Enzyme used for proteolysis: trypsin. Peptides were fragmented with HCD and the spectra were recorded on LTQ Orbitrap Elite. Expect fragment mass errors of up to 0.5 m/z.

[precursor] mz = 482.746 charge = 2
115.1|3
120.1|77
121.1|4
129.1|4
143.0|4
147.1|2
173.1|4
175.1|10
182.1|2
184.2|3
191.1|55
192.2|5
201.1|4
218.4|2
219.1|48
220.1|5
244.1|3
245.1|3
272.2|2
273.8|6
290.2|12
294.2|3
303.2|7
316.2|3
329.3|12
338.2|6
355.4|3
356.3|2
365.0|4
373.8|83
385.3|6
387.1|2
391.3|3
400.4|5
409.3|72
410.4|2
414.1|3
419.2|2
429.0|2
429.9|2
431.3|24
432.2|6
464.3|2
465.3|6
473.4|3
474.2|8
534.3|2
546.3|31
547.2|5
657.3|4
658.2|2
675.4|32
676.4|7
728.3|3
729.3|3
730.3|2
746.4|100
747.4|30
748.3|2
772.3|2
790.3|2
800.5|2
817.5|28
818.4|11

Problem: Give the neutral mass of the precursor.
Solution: First m/z − 1.00728, then × 2: 963.477 Da.

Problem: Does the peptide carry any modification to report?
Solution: No modification to report.

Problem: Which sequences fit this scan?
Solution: FAAEDKQR
Probability: 99%

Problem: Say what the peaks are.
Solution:
  175.1 y1
  303.2 y2
  431.3 y3
  546.3 y4
  675.4 y5
  746.4 y6
  373.8 y6²⁺
  817.5 y7
  409.3 y7²⁺
  219.1 b2
  290.2 b3
  419.2 b4
  534.3 b5
  790.3 b7
  657.3 y5-H2O
  329.3 y5-H2O²⁺
  728.3 y6-H2O
  201.1 b2-H2O
  272.2 b3-H2O
  191.1 a2
  432.2 y3+i
  547.2 y4+i
  676.4 y5+i
  747.4 y6+i
  818.4 y7+i

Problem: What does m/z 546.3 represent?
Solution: The peak at m/z 546.3 comes from y4, that is, the last 4 residues (DKQR), charge 1+.

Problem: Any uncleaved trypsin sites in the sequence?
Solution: Yes: after K6 (1 in all).